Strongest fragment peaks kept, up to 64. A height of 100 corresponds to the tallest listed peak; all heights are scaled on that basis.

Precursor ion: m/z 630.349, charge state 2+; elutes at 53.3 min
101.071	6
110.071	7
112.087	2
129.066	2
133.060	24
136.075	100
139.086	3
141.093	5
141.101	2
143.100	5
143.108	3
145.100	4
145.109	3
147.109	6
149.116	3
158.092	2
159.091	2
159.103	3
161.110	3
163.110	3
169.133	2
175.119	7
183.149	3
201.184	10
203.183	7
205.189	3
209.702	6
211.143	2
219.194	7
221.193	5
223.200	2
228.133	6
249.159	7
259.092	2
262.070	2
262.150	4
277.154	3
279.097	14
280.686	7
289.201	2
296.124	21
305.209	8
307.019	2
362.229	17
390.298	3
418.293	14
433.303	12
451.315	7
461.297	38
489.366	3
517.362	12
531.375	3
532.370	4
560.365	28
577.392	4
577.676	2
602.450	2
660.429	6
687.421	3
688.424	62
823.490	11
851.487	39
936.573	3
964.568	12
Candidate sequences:
#1 [+304.2054]-GVVQYIYN - 99%
Molecular formula: C52[13C]7H90N13[15N]O16; Theoretical neutral mass: 1258.6864 Da; Backbone bonds with an ion: 7 of 7; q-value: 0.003; Source protein: Peroxiredoxin Q, chloroplastic (PRX1, Q5S1S6); Stretches of unproven order: none
Fragment ions: y1 133.060; y2 296.124; b1 362.229; b2 461.297; b3 560.365; b4 688.424; b5 851.487; b6 964.568; y2-17 279.097; a2 433.303; a3 532.370; a4 660.429; a5 823.490; a6 936.573; VQ internal 228.133; YI-28 internal 249.159; YI internal 277.154; Imm-Q 101.071; Imm-Y 136.075; tag ion 305.209

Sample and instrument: The analysed material came from Triticum aestivum. Sample conditions: strain: near-isogenic line pair qDSI.4B.1-8; material: flag leaf; time: 7 days after anthesis; fraction: 8. Proteins were cut into peptides with trypsin. What were the spectra measured on? Q Exactive HF.